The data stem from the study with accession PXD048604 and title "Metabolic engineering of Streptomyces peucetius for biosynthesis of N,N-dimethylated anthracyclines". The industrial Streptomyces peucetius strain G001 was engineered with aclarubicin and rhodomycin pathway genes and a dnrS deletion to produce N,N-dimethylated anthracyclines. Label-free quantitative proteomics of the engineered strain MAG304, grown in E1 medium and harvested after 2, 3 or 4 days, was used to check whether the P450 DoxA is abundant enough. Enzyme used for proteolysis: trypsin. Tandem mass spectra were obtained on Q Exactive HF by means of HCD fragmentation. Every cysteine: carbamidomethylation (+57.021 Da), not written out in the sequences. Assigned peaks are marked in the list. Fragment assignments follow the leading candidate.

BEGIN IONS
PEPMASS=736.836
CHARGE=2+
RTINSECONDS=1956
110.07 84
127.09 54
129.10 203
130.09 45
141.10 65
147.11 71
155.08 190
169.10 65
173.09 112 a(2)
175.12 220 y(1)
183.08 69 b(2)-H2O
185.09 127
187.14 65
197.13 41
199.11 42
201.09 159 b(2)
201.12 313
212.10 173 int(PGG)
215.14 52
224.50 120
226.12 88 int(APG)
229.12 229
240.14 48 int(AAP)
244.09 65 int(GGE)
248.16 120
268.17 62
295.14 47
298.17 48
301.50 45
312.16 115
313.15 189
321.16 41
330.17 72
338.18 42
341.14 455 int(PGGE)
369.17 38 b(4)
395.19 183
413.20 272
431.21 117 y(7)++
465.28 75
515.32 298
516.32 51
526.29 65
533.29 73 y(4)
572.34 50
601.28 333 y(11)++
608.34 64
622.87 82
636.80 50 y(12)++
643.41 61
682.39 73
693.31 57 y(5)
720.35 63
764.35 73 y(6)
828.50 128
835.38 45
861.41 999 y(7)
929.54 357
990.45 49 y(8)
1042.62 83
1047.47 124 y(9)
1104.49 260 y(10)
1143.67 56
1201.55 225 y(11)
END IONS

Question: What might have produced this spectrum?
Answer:
1) EAAPGGEPACMLNR | secure, 99%
Likely interfering peptide: DLTTITGQKPAVTK (2+), giving 147.11 y(1), 229.12 b(2), 248.16 y(2), 330.17 b(3), 515.32 y(5), 643.41 y(6), 828.50 y(8), 929.54 y(9), 1143.67 y(11)